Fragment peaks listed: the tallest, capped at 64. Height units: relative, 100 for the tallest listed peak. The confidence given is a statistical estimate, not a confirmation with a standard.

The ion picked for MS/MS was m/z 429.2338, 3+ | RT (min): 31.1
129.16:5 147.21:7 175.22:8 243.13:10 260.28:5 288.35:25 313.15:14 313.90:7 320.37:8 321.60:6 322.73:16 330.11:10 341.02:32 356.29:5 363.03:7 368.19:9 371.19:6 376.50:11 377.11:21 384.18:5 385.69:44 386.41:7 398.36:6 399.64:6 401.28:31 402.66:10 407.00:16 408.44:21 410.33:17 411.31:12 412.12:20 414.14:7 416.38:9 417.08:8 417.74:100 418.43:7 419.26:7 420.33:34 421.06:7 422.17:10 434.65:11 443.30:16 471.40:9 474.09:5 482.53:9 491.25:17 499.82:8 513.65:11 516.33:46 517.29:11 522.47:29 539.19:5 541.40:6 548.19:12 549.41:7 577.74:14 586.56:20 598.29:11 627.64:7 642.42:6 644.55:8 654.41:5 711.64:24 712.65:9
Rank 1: [Carbamidomethyl]-GKLDGNQDLIR
Assignment confidence: 50%
Next best: GK[Carbamidomethyl]LDGNQDLIR - 30%
Localization is not certain.
Organism: Mus musculus
Annotated peaks for the first candidate:
y4	516.33
b7(2+)	385.69
y3	401.28
y9(2+)	522.47
y2	288.35
y7(2+)	408.44
y10(2+)	586.56
y5(2+)	322.73
b8(2+) or a4	443.30
y4 iso1	517.29
b2	243.13
b4	471.40
y1	175.22
b9(2+)	499.82
y5	644.55
b6	642.42
b3	356.29

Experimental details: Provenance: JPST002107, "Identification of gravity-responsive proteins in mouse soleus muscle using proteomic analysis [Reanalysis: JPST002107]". Organism of origin: Mus musculus. enzyme=trypsin. MS instrument: LTQ Orbitrap Elite | fragmentation: CID. Expect fragment mass errors of up to 0.5 m/z.